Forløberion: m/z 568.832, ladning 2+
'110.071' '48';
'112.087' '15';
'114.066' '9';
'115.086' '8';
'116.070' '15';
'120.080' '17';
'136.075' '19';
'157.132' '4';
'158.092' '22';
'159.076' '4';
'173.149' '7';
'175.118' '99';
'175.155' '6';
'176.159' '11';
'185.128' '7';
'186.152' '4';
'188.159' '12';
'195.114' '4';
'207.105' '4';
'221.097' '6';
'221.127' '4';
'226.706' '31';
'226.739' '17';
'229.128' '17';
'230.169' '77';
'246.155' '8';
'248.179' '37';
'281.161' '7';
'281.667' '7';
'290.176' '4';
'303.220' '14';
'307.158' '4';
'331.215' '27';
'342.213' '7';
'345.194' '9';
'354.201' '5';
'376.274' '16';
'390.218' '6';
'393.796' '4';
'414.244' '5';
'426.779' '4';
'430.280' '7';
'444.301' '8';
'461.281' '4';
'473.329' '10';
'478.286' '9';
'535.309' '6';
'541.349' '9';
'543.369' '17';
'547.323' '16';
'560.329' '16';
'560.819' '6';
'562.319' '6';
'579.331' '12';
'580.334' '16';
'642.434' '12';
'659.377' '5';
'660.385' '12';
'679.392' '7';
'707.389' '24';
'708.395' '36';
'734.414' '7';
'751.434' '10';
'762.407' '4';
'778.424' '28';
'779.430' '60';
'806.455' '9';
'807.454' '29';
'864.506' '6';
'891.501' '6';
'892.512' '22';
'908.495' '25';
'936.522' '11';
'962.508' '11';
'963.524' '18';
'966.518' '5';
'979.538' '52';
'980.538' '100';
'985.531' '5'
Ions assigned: y1 at 175.12, y2 at 246.16, y4 at 430.28, y6 at 659.38, y7 at 806.46, b1 at 331.22, b2 at 478.29, b3 at 579.33, b4 at 707.39, b5 at 778.42, b6 at 891.50, y1-17 at 158.09, y2-17 at 229.13, y3-17 at 342.21, a1 at 303.22, a4 at 679.39, precursor-17(2+) at 560.33, R-17 immonium at 112.09, F immonium at 120.08, cleaved tag at 230.17
Proposed sequence: (+229.16)-TFTQALAR
Estimated probability: 99%
Calculated monoisotopic mass: 1135.6552 Da; Intensity explained: 33%; Backbone bonds with an ion: 7 of 7; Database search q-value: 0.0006; Precursor neutral mass: 1135.649 Da

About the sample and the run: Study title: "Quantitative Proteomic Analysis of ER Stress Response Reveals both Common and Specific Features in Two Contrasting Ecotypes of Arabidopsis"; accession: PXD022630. The material is from Arabidopsis thaliana. Whole 9-day-old seedlings treated 12 h with 5 µg/mL tunicamycin or untreated; urea lysis, TCA precipitation, trypsin digestion, TMT labelling, high-pH reverse-phase fractionation, nanoLC-MS/MS on Q Exactive Plus. Experimental condition: material: whole seedlings. Digestion protease: trypsin. Spectra were acquired by HCD fragmentation.